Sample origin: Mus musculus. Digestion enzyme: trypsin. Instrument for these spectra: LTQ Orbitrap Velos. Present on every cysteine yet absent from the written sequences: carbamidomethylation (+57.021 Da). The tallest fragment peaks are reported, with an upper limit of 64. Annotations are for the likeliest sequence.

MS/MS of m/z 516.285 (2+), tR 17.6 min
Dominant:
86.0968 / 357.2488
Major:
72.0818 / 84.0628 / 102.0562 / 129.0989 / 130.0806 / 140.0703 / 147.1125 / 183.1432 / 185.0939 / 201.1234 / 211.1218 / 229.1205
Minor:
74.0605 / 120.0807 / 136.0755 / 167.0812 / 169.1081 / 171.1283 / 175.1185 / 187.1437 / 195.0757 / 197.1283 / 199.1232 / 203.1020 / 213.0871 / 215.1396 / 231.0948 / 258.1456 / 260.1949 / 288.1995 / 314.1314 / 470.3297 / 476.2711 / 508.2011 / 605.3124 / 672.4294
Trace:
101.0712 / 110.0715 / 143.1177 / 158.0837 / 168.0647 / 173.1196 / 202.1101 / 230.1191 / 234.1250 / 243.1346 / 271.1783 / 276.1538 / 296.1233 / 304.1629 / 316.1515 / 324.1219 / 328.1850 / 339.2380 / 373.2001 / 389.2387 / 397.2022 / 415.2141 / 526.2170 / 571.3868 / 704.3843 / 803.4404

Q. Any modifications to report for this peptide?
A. Nope.

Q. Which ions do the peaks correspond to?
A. 72.0818 [V immonium], 86.0968 [L/I immonium], 102.0562 [E immonium], 147.1125 [y1], 201.1234 [a2], 229.1205 [b2], 258.1456 [y2-H2O], 276.1538 [y2], 316.1515 [internal VES], 328.1850 [b3], 389.2387 [y3], 476.2711 [y4], 605.3124 [y5], 704.3843 [y6], 803.4404 [y7]

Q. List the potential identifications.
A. VEVVESIEK
Conf.: 0.99

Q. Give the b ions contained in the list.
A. b2 and b3.

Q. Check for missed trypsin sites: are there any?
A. Missed cleavages: none.